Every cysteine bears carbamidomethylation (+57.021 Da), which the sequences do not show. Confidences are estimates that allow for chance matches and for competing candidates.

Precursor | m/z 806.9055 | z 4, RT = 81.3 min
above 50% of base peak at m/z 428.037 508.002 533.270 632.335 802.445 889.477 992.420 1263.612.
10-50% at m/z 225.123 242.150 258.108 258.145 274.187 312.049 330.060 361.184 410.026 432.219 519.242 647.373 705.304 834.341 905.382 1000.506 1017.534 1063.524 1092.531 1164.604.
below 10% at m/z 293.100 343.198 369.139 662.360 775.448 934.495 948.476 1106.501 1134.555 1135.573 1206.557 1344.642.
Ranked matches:
1) KYEIISEAEAEVAEIQEQFQSGLVTAGER	highly likely, 90%
Elemental formula: C140H222N36O51; Mass error: +1.4 ppm; Share of listed intensity explained: 54%; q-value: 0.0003; Observed mass: 3223.593 Da; Order not fixed by the main ion series: K1-I5, S6-A8, V12-Q18, G22-L23, G27-R29
Ion assignments:
internal IQ	242.150
internal QE	258.108
internal SGL	258.145
y3	361.184
y4	432.219
y5	533.270
y6	632.335
b5	647.373
y8	802.445
y9	889.477
b8	934.495
y10-NH3	1000.506
y10	1017.534
b9	1063.524
b10	1134.555
y11	1164.604
b11	1263.612

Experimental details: Runs appear to be phosphoproteomic analyses (HAMMOC phosphopeptide enrichment) of Klebsiella pneumoniae and a magA-related sample. The enzyme used for digestion was trypsin.